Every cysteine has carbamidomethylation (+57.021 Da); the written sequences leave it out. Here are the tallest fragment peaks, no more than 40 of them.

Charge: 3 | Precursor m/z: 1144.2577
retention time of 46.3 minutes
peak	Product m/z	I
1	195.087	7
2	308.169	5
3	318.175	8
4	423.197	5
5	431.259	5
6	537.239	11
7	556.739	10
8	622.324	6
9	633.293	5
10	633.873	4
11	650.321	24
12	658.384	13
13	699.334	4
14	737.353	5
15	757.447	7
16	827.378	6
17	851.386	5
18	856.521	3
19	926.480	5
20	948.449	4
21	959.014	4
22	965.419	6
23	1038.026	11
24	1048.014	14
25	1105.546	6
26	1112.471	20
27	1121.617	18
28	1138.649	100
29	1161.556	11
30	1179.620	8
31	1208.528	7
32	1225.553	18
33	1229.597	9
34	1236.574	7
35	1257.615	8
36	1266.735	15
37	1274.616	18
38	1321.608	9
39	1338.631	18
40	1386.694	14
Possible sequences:
1. GHLDNISNNM(+15.99)LIGAINIDNEKPNAVVNLLNGK (near certain)
Chemical formula: C146H244N44O49S | Monoisotopic mass: 3429.7675 Da | Error: -4.7 ppm | Matched intensity: 74% | Cleavages seen: 18 of 31
Matched peaks: y3 = 318.175 | y4 = 431.259 | y6 = 658.384 | y7 = 757.447 | y8 = 856.521 | y11 = 1138.649 | y12 = 1266.735 | y12^2 = 633.873 | y17^2 = 926.480 | b2 = 195.087 | b3 = 308.169 | b4 = 423.197 | b5 = 537.239 | b6 = 650.321 | b7 = 737.353 | b8 = 851.386 | b10 = 1112.471 | b10^2 = 556.739 | b11 = 1225.553 | b12 = 1338.631 | y11-17 = 1121.617 | b6-17 = 633.293 | b11-64 = 1161.556 | b11-17 = 1208.528 | b12-17 = 1321.608 | a6 = 622.324

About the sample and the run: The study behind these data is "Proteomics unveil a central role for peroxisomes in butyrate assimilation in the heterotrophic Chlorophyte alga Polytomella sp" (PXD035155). Source organism: Polytomella sp. SAG 198.80. Sample details: strain: SAG 198.80; material: cells; medium: HAP medium with acetate (1 gC/L); time: exponential growth phase. The digest was prepared with trypsin. The instrument in this experiment was Q Exactive HF.